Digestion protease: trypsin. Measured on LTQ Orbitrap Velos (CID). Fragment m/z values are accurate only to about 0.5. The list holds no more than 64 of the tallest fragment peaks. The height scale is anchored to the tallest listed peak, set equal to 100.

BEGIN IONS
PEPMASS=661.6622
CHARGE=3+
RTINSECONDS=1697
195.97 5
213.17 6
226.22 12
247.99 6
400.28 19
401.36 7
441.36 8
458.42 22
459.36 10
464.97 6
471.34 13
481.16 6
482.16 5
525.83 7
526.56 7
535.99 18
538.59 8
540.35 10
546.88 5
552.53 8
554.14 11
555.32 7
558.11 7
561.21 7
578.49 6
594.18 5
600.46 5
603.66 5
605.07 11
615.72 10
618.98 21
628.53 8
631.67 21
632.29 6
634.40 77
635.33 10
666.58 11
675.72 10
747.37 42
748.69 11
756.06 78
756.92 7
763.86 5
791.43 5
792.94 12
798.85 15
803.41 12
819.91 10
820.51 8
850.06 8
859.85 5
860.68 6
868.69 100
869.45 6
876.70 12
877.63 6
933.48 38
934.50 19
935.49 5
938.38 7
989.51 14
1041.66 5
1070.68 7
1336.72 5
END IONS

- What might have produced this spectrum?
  {"SC[+57.0215]PKPTIEHGEIYAPQR": "99%"}

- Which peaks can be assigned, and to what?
  247.99: b2 | 400.28: y3 | 401.36: y3 isotope | 458.42: y8-18^2+ | 471.34: y4 | 525.83: b9^2+ | 535.99: y9^2+ | 554.14: b10^2+ | 600.46: y10^2+ | 618.98: b11^2+ | 634.40: y5 | 635.33: y5 isotope | 666.58: b12-18^2+ | 675.72: b12^2+ | 747.37: y6 | 756.06: y13^2+ | 819.91: y14^2+ | 868.69: y15^2+ | 876.70: y7 | 877.63: y7 isotope | 933.48: y8 | 934.50: y8 isotope | 1070.68: y9

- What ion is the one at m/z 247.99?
  m/z 247.99 is identified as b2, representing the first 2 residues (SC), charge 1+.

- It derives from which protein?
  Membrane cofactor protein (LOC100736569, A0A8D1VQH9), residues 106 to 122; it is shared, with other genes numbering 1.

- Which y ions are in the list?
  y3, y4, y5, y6, y7, y8, y9, y10, y13, y14 and y15.